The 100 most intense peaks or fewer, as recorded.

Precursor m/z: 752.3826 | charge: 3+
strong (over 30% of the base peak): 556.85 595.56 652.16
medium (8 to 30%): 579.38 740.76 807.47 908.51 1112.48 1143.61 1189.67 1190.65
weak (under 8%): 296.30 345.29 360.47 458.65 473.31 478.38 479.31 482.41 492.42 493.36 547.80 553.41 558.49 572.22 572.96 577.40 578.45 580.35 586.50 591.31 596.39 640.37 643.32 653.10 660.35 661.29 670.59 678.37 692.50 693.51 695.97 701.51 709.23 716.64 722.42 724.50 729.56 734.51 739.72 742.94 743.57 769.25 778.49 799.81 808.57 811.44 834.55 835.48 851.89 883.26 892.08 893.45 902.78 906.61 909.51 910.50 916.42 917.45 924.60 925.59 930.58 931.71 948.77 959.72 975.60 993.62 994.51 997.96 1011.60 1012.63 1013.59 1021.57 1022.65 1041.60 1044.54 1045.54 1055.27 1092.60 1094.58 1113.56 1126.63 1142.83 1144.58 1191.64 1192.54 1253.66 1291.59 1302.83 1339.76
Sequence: IFVIDINDNVPVFESTNYR [firm, 99%]
Mods: none
Molecular formula: C103H155N25O32
Mass error: -0.5 ppm
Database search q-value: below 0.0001
Observed mass: 2254.126 Da
Peak assignments: 473.31 is b4, 553.41 is y4, 556.85 is y9++, 640.37 is y5, 701.51 is b6, 769.25 is y6, 892.08 is y15++, 916.42 is y7, 917.45 is y7 13C, 997.96 is y17++, 1044.54 is b9, 1045.54 is b9 13C, 1112.48 is y9, 1113.56 is y9 13C, 1143.61 is b10, 1144.58 is b10 13C, 1339.76 is b12

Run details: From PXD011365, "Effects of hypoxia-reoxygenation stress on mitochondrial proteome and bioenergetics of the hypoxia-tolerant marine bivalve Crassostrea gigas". The origin of the sample is Magallana gigas. Experimental condition: material: gill mitochondria; extract: phosphoprotein-enriched mitochondrial proteins. For digestion, trypsin was used. The fragment scans are low resolution (about ±0.5 m/z).